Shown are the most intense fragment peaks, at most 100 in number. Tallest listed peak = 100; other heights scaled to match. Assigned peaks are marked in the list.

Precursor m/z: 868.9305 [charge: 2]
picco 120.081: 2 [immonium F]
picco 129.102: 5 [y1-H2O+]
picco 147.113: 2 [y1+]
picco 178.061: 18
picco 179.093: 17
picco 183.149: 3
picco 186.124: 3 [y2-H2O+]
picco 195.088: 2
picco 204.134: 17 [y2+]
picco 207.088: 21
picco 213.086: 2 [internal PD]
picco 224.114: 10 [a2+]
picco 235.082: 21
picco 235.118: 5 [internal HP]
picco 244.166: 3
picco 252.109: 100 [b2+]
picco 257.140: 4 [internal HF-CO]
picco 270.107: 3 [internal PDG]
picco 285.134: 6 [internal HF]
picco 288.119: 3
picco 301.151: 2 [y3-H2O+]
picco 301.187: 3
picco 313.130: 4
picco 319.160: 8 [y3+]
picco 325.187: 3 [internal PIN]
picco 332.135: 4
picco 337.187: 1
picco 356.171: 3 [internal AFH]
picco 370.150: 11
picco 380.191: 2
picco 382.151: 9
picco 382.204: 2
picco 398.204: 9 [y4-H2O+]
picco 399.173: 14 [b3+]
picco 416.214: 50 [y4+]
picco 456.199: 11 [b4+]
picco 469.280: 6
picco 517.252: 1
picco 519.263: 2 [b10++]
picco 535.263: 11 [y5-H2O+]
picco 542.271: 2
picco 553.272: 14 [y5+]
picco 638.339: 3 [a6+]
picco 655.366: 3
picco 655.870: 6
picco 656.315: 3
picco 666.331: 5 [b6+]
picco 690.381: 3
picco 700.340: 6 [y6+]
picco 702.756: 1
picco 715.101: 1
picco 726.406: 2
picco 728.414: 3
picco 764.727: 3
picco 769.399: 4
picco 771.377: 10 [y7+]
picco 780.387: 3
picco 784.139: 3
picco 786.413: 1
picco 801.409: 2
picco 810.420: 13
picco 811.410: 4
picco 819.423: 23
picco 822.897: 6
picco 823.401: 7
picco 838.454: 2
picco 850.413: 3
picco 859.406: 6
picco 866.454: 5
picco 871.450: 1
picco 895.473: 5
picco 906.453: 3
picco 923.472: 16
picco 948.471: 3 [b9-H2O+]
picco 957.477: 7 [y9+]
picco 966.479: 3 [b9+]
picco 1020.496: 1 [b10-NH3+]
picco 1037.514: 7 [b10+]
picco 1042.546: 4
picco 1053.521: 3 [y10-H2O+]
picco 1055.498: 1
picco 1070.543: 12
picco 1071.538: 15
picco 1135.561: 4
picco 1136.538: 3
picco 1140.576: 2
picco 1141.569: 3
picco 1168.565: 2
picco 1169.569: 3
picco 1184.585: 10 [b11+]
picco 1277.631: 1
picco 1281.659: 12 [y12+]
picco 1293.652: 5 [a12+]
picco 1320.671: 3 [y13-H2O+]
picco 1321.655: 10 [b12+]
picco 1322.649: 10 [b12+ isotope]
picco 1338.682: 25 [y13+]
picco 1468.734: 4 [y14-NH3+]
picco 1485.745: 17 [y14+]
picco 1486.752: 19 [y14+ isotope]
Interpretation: [Carbamidomethyl]-GHFGPINSVAFHPDGK
Match confidence: 45%
Other contenders: GH[Carbamidomethyl]FGPINSVAFHPDGK (confidence 30%)

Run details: The biological material was derived from Homo sapiens. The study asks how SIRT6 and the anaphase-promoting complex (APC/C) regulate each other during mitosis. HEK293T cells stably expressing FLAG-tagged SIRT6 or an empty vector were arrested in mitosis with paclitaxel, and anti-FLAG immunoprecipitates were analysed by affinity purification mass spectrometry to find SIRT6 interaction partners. Recorded for this sample: strain: HEK293T; material: cells; treatment: paclitaxel (mitotic arrest); time: mitosis; medium: DMEM with 10% fetal bovine serum; extract: anti-FLAG immunoprecipitation, in-gel digest. Digestion of the proteins employed trypsin. Peptides were fragmented with HCD and the spectra were recorded on Q Exactive HF.